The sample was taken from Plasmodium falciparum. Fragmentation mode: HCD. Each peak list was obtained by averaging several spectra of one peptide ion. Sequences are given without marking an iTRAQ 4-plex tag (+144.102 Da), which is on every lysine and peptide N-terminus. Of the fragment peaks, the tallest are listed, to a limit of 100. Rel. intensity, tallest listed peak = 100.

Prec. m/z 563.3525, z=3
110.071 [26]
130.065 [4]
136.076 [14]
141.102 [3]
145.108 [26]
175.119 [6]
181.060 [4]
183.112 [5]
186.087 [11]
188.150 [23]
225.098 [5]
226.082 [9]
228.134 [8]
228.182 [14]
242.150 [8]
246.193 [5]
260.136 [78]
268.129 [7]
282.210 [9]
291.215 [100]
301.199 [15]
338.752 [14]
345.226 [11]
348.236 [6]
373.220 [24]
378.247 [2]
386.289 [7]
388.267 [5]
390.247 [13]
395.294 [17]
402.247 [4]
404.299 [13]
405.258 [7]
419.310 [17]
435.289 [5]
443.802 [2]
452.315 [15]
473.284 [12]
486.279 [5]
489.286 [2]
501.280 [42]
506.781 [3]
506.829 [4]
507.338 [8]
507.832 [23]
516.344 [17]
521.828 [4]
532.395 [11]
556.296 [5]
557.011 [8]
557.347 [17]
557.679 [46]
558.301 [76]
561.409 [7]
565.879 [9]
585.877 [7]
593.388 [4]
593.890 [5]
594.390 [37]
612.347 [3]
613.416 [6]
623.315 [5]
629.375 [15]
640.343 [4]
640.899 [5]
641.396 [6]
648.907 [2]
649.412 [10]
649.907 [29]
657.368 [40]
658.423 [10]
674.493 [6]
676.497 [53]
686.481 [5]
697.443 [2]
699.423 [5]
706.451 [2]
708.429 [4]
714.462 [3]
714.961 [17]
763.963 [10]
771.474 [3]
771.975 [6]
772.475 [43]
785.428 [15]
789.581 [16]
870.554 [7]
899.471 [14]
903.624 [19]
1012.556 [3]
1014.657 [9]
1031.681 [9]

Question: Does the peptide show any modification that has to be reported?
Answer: Nope.

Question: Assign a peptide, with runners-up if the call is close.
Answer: DLQGVQNLLKK
Certainty: 0.99
Lower-ranked matches: none

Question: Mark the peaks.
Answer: 291.22 y1 +K, 282.21 y2 2+ +K, 676.50 y3 +L, 338.75 y3 2+, 789.58 y4 +L, 395.29 y4 2+, 903.62 y5 +N, 452.32 y5 2+, 1031.68 y6 +Q, 516.34 y6 2+, 565.88 y7 2+ +V, 594.39 y8 2+ +G, 658.42 y9 2+ +Q, 714.96 y10 2+ +L, 260.14 b1 +D, 373.22 b2 +L, 501.28 b3 +Q, 558.30 b4 +G, 657.37 b5 +V, 785.43 b6 +Q, 899.47 b7 +N, 1012.56 b8 +L, 699.42 b10 2+ +LK, 443.80 y5-NH3 2+, 1014.66 y6-NH3, 507.83 y6-NH3 2+, 585.88 y8-NH3 2+, 649.91 y9-NH3 2+, 706.45 y10-NH3 2+, 640.34 b5-NH3, 345.23 a2, 473.28 a3, 629.38 a5, 557.35 precursor-H2O 3+, 557.68 precursor-NH3 3+, 186.09 int QG, 228.13 int VQ, 242.15 int LQ, 386.29 int LK, 613.42 int NLLK, 145.11 whole tag

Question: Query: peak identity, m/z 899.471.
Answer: That's b7 at m/z 899.471, in other words the first 7 residues (DLQGVQN), charge 1+.

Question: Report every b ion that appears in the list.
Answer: b1, b2, b3, b4, b5, b6, b7, b8 and b10.